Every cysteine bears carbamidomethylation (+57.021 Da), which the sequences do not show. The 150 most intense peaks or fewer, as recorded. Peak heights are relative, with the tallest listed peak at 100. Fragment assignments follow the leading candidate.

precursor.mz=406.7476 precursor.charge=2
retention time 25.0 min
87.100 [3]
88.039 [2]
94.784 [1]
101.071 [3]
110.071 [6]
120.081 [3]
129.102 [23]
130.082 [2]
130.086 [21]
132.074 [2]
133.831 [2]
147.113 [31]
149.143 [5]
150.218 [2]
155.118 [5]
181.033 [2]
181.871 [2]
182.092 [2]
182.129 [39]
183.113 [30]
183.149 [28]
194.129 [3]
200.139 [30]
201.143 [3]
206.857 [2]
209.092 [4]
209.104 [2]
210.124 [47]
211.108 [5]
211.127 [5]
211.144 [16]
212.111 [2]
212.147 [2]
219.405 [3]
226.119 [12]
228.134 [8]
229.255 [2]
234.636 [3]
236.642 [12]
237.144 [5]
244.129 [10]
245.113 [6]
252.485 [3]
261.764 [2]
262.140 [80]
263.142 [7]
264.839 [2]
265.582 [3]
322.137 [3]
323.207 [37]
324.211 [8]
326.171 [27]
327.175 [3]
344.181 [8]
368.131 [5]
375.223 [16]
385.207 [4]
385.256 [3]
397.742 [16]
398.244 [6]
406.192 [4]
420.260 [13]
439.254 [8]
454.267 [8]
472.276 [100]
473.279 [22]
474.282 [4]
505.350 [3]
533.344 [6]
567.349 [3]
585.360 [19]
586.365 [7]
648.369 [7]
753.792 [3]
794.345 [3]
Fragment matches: 472.276 (y_4); 262.140 (y_2); 210.124 (b_2-H2O); 323.207 (b_3-H2O); 147.113 (y_1); 200.139 (a_2); 183.149 (IP-CO internal); 326.171 (PID internal); 129.102 (y_1-H2O); 473.279 (y_4 M+1); 130.086 (y_1-NH3); 585.360 (y_5); 397.742 (precursor-H2O²⁺); 211.144 (IP internal); 375.223 (y_3); 420.260 (b_4-H2O); 236.642 (y_4²⁺); 244.129 (y_2-H2O); 228.134 (b_2); 454.267 (y_4-H2O); 324.211 (b_3-H2O M+1); 439.254 (IPID internal); 263.142 (y_2 M+1); 648.369 (b_6-H2O); 586.365 (y_5 M+1); 245.113 (y_2-NH3); 533.344 (b_5-H2O); 398.244 (precursor-H2O²⁺ M+1); 211.108 (b_2-NH3); 211.127 (b_2-H2O M+1); 237.144 (y_4²⁺ M+1); 474.282 (y_4 M+2); 201.143 (a_2 M+1); 327.175 (PID internal M+1); 567.349 (y_5-H2O); 101.071 (a_1); 212.147 (IP internal M+1); 88.039 (Imm-D)
Best hit: QVIPIDK (0.99)
Formula: C37H65N9O11 | Calculated monoisotopic mass: 811.4804 Da | Intensity explained: 78% | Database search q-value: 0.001 | Protein: Alkyl hydroperoxide reductase/ Thiol specific antioxidant/ Mal allergen (Fjoh_1249, A5FKJ3) | Position in protein: 49-55 | Observed mass: 811.481 Da | Order not shown by the fragments: Q1-V2

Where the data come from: The analysed material came from Flavobacterium johnsoniae UW101. Sample conditions: strain: UW101; extract: SDS-PAGE gel bands, trypsin digest. The digesting enzyme was trypsin. The measurements were made on Orbitrap Fusion Lumos.